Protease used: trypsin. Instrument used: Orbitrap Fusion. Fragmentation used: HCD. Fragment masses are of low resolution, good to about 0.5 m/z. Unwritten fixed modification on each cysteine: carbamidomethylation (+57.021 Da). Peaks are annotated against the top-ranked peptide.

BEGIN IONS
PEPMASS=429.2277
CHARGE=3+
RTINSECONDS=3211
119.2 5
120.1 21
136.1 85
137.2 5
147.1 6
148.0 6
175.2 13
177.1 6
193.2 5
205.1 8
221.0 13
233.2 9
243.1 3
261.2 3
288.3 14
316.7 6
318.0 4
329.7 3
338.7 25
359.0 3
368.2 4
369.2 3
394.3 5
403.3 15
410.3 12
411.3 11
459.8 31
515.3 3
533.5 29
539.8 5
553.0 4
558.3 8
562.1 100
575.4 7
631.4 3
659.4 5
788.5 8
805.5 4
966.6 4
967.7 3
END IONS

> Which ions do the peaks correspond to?
175.2 -> y1 +R, 575.4 -> y4 +PFR, 288.3 -> y4++, 338.7 -> y5++ +T, 805.5 -> y6 +E, 403.3 -> y6++, 459.8 -> y7++ +I, 533.5 -> y8++ +F, 562.1 -> y9++ +G, 221.0 -> b2 +YG, 368.2 -> b3 +F, 558.3 -> y4-NH3, 659.4 -> y5-NH3, 788.5 -> y6-NH3, 394.3 -> y6-H2O++, 553.0 -> y9-H2O++, 193.2 -> a2, 120.1 -> imm F, 136.1 -> imm Y

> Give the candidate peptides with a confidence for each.
YGFIETPFRR 0.99

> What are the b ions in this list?
b2 and b3.